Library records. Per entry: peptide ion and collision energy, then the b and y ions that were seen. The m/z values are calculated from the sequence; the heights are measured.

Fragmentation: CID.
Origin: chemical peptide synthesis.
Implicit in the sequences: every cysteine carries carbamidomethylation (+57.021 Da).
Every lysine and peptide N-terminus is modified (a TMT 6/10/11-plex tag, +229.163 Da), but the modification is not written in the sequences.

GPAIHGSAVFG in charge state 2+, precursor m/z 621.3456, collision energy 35
510.2954 100 = b_9^2+
460.7612 69 = b_8^2+
583.8296 36 = b_10^2+
425.2426 15 = b_7^2+
568.3656 9 = b_4
705.4245 9 = b_5
353.2159 6 = b_5^2+
381.7266 5 = b_6^2+
674.3256 4 = y_7
762.4460 2 = b_6
920.5151 2 = b_8
1019.5836 2 = b_9
455.2816 1 = b_3
849.4780 1 = b_7

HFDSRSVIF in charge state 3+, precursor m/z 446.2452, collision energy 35
586.3247 100 = b_8^2+
529.7827 35 = b_7^2+
166.0863 18 = y_1
315.1659 6 = b_3^2+
367.2291 5 = b_1
279.1703 4 = y_2
629.3245 4 = b_3
485.7533 2 = y_8^2+
708.4039 2 = y_6
480.2485 1 = b_6^2+

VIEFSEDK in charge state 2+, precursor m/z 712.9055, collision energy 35
376.2757 100 = y_1
1049.5353 97 = b_7
1096.5724 69 = y_7
571.3653 57 = b_3
854.4457 48 = y_5
329.2386 39 = b_1
983.4883 37 = y_6
442.3227 25 = b_2
491.3027 22 = y_2
934.5083 17 = b_6
707.3773 12 = y_4
620.3453 11 = y_3
805.4657 9 = b_5
718.4337 7 = b_4
492.2478 3 = y_6^2+